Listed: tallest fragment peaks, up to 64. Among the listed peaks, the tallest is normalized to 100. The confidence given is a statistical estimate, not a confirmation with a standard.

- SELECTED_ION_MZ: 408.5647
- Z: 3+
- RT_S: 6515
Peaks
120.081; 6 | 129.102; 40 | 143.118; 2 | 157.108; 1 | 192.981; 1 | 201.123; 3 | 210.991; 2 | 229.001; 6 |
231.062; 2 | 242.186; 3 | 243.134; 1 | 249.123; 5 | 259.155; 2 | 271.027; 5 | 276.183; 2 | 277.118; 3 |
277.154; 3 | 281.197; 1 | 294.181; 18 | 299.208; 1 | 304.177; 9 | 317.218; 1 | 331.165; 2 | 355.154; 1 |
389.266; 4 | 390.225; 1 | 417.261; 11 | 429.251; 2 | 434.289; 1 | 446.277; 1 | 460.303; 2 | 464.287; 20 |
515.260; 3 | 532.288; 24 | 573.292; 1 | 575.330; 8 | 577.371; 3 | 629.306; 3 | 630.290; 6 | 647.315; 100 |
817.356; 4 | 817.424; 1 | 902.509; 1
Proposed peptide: RFLDDLGLKF - 99%
Source protein: Desmoglein-2 (DSG2, Q14126); Position in protein: 824-833; Observed mass: 1222.672 Da
Explained peaks: imm. F 120.081, internal DD 231.062, internal LK 242.186, a2 276.183, y2-NH3 277.154, y2 294.181, internal GLK 299.208, b2 304.177, a3 389.266, b3 417.261, y4-H2O 446.277, y4 464.287, b4-NH3 515.260, b4 532.288, y5 577.371, b5-H2O 629.306, b5-NH3 630.290, b5 647.315, b7 817.424

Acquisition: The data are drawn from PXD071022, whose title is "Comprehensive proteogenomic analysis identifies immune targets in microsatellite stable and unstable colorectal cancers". The sample originates from Homo sapiens. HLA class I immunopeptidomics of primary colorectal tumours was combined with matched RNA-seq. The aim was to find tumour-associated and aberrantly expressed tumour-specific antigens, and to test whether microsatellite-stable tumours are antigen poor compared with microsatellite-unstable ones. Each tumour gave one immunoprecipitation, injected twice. Experimental condition: material: primary tumor tissue (sigmoid colon); clinical group: colon adenocarcinoma; extract: HLA class I peptides (W6/32 immunoprecipitation). Which protease was used? None; the peptides were measured undigested. The instrument used was Orbitrap Ascend.